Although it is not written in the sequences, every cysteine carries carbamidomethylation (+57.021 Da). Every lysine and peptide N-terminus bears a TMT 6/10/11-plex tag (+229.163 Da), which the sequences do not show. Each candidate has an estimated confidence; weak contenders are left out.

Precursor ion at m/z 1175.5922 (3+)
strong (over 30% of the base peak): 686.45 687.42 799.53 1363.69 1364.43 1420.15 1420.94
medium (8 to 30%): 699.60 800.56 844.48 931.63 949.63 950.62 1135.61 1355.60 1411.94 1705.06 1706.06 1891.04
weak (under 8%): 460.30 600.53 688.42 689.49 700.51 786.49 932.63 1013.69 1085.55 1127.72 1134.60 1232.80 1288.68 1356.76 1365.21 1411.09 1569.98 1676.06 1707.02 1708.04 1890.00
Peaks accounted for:
460.30 → y3+ +WVR
686.45 → y5+ +PE
799.53 → y6+ +L
1127.72 → y9+ +DNV
1569.98 → y13+
1288.68 → y23++
600.53 → b4+
699.60 → b5+ +V
786.49 → b6+ +S
949.63 → b7+ +Y
1232.80 → b10+ +PN[Deamidated]A
1706.06 → b15+
1085.55 → b19++
1363.69 → b24++
1420.15 → b25++ +L
1676.06 → b29++
931.63 → b7-H2O+
844.48 → b15-H2O++
687.42 → y5+ isotope
700.51 → b5+ isotope
800.56 → y6+ isotope
932.63 → b7-H2O+ isotope
950.62 → b7+ isotope
1707.02 → b15+ isotope
Suggested sequence: LSAVVSYPN[Deamidated]ADSATVSYDVDLDNVLPEWVR
Match confidence: moderate, 80%
Measured neutral mass: 3523.755 Da

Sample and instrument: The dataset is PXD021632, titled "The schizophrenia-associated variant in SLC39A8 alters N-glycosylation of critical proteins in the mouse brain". Cortex lysed in SDS, S-trap tryptic digestion, N-glycopeptide enrichment by HILIC and multi-lectin (ConA, WGA, RCA120), PNGase F deglycosylation, TMT 10-plex labelling, high-pH fractionation into 15 fractions, Orbitrap Fusion Lumos LC-MS/MS. Recorded for this sample: organism: Mus musculus; material: cerebral cortex; time: adult; extract: N-glycopeptides (HILIC and multi-lectin enrichment, PNGase F deglycosylated); fraction: 11. Peptides were generated by digestion with trypsin. Acquisition details: instrument Orbitrap Fusion Lumos, fragmentation CID. Expect fragment mass errors of up to 0.5 m/z.